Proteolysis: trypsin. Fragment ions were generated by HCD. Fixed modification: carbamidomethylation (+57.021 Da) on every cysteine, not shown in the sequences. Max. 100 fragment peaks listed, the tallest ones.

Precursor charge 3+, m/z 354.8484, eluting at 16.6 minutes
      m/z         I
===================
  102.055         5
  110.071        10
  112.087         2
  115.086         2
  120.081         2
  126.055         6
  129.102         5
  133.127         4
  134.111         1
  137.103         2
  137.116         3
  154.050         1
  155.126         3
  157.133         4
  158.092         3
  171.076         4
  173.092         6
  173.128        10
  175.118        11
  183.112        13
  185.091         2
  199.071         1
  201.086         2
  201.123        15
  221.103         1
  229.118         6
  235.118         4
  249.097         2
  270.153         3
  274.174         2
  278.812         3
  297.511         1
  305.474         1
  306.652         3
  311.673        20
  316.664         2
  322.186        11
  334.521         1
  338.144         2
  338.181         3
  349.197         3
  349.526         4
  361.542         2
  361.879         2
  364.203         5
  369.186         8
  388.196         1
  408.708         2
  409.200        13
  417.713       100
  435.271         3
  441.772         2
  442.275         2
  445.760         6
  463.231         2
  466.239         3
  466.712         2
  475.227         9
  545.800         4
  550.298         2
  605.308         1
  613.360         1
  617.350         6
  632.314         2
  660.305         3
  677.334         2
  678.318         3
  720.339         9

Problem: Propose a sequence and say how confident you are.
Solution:
1) LDPDRQYR (99%)

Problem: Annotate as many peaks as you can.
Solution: {"imm. R-NH3": 112.087, "y1-NH3": 158.092, "y1": 175.118, "a2": 201.123, "b2": 229.118, "y6(3+)": 278.812, "y4(2+)": 311.673, "y2": 338.181, "y5(2+)": 369.186, "y6-H2O(2+)": 408.708, "y6-NH3(2+)": 409.200, "y6(2+)": 417.713, "y3": 466.239, "y7-NH3(2+)": 466.712, "y7(2+)": 475.227, "y4-NH3": 605.308, "int(PDRQY)": 660.305, "y5-NH3": 720.339}